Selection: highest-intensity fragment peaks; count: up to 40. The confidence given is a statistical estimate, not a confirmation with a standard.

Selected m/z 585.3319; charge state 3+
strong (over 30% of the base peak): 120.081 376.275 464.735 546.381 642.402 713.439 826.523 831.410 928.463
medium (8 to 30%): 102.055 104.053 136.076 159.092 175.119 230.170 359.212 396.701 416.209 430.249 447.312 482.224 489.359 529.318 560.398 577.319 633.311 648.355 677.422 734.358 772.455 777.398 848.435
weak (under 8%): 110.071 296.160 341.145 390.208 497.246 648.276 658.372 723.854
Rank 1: (tmt)-ELGLALPPTGWGSAR [0.99]
Modified residues: a TMT 6/10/11-plex tag on the N-terminus
Theoretical neutral mass: 1752.9726 Da
Matched intensity: 58%
Bonds covered: 10 of 14
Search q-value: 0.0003
Taxon: Oceanidesulfovibrio marinus
Precursor neutral mass: 1752.974 Da
Residues the ladder does not order: L2-G3, G10-W11, G12-A14
Matched peaks: y1+ 175.12, y4+ 390.21, y6+ 633.31, y7+ 734.36, y8+ 831.41, y8++ 416.21, y9+ 928.46, y9++ 464.74, b1+ 359.21, b3+ 529.32, b4+ 642.40, b5+ 713.44, b6+ 826.52, PPT internal 296.16, Imm-E 102.06, Imm-W 159.09, whole tag 230.17

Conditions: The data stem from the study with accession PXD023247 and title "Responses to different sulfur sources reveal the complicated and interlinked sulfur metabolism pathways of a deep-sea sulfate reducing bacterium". Organism of origin: Oceanidesulfovibrio marinus. Protease used: trypsin. Data were collected with HCD fragmentation on Q Exactive Plus.